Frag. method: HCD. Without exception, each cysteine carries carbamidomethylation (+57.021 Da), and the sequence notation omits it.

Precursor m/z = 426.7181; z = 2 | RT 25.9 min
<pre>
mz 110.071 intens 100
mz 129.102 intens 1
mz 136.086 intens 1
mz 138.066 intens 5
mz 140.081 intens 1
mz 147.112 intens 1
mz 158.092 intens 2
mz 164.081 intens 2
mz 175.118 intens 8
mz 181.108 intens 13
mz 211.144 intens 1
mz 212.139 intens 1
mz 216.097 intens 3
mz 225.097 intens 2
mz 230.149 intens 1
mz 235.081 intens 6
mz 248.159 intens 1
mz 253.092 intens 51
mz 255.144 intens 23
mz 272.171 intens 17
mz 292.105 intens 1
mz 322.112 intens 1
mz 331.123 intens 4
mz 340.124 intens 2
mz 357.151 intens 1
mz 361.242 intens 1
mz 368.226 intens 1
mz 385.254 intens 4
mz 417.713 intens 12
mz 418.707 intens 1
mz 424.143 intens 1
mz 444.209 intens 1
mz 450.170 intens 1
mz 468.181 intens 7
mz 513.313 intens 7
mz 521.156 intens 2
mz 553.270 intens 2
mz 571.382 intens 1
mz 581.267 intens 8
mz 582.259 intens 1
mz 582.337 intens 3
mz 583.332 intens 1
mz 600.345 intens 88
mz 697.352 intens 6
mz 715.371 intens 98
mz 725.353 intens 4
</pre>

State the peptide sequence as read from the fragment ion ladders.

The precursor at m/z 426.7181, charge 2+, has a neutral mass of 851.422 Da.

The y series is read from the C-terminus and starts from water plus a proton (19.018):
y1 175.118: +156.100 = R
y2 272.171: +97.053 = P
y3 385.254: +113.083 = L/I
y4 513.313: +128.059 = Q
y5 600.345: +87.032 = S
y6 715.371: +115.026 = D
Delta mass, final y ion to intact peptide (MH+): 137.06 = H

b fragments, read from the N-terminus, starting with one proton (1.007):
b2 253.092: +252.085 = a gap, perhaps D + H
b3 340.124: +87.032 = S
b4 468.181: +128.057 = Q
b5 581.267: +113.086 = L/I
What remains between the final b ion and the whole peptide (MH+, less water)? 253.15 = a gap, perhaps P + R

Sequence matched: HDSQIPR (theoretical mass 851.425 Da). Note that the steps do not separate L from I.

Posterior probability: 0.99
Labelled peaks:
- 175.118: y1 +R
- 272.171: y2 +P
- 385.254: y3 +I
- 513.313: y4 +Q
- 600.345: y5 +S
- 715.371: y6 +D
- 253.092: b2 +HD
- 340.124: b3 +S
- 468.181: b4 +Q
- 581.267: b5 +I
- 158.092: y1-NH3
- 255.144: y2-NH3
- 368.226: y3-NH3
- 582.337: y5-H2O
- 235.081: b2-H2O
- 322.112: b3-H2O
- 450.170: b4-H2O
- 225.097: a2
- 553.270: a5
- 417.713: precursor-H2O++
- 211.144: internal IP
- 216.097: internal SQ
- 331.123: internal DSQ
- 444.209: internal DSQI
- 110.071: imm. H